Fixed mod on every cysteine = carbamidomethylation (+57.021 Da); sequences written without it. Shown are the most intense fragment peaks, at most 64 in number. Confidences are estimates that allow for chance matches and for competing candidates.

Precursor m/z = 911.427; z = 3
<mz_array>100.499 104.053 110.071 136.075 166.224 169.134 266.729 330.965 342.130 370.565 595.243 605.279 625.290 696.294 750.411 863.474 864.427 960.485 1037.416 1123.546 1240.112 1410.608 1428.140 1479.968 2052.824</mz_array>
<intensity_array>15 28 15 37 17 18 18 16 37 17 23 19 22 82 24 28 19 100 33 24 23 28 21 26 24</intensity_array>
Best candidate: (carb)-HGEEVTPEDVLSAAMYPDVFAHFK
Confidence: 35%
Other possibilities: none in contention
Observed mass: 2731.259 Da
Peak annotations: [(104.053, "imm M"), (110.071, "imm H"), (136.075, "imm Y"), (342.130, "internal-PED"), (595.243, "b5"), (625.290, "b11(2+)"), (696.294, "b6"), (960.485, "y8"), (1037.416, "b9"), (1123.546, "y9")]

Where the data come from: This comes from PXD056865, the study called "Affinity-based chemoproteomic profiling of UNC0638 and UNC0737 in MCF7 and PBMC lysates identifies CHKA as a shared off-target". Species: Homo sapiens. Recorded for this sample: strain: MCF7; material: whole cell lysate; extract: affinity pull-down on immobilised UNC0965 (biotinylated UNC0638). Enzyme used for proteolysis: trypsin. The spectra were recorded on Q Exactive. Fragment m/z values are singly charged equivalents where a charge could be assigned, and as recorded otherwise.